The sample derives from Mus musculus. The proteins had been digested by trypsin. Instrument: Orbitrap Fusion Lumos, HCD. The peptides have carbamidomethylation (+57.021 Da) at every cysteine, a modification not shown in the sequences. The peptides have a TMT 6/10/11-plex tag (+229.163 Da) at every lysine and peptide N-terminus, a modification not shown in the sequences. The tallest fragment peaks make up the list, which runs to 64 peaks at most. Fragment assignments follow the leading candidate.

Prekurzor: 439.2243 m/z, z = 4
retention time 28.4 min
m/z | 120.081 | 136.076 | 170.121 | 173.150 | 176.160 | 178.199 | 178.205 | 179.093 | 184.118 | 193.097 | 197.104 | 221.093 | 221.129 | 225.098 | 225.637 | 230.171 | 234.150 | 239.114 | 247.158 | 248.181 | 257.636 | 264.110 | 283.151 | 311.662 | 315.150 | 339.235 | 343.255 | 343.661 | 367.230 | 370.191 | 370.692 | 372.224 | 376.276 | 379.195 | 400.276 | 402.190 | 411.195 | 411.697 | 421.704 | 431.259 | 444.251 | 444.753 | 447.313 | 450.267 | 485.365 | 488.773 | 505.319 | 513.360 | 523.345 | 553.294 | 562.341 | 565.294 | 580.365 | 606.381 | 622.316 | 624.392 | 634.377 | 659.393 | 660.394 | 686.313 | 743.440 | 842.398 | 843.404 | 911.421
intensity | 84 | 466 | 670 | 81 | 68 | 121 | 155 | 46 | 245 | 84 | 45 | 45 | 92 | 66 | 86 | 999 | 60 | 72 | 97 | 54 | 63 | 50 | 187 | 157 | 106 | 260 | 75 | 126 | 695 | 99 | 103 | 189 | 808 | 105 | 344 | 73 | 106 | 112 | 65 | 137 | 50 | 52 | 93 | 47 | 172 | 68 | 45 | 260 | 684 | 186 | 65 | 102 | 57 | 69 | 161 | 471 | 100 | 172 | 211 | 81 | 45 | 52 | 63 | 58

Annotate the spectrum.
ion	m/z
y1 +K	376.276
y2 +F	523.345
y3 +T	624.392
b1 +H	367.230
b1++	184.118
b2++ +M(ox)	257.636
b3++ +N(deam)	315.150
b4 +G	686.313
b4++	343.661
y3-H2O	606.381
y4-H2O	743.440
y4-H2O++	372.224
y6-H2O++	444.251
b2-CH4SO	450.267
b3-CH4SO	565.294
b4-CH4SO	622.316
b6-CH4SO	842.398
a1	339.235
int. GY-CO	193.097
int. SH-CO	197.104
int. GY	221.093
int. SH	225.098
int. HT	239.114
immonium F	120.081
immonium Y	136.076
cleaved tag	230.171
y6-H2O++ isotope	444.753

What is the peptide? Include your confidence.
#1 HM(ox)N(deam)GYGSHTFK - 99%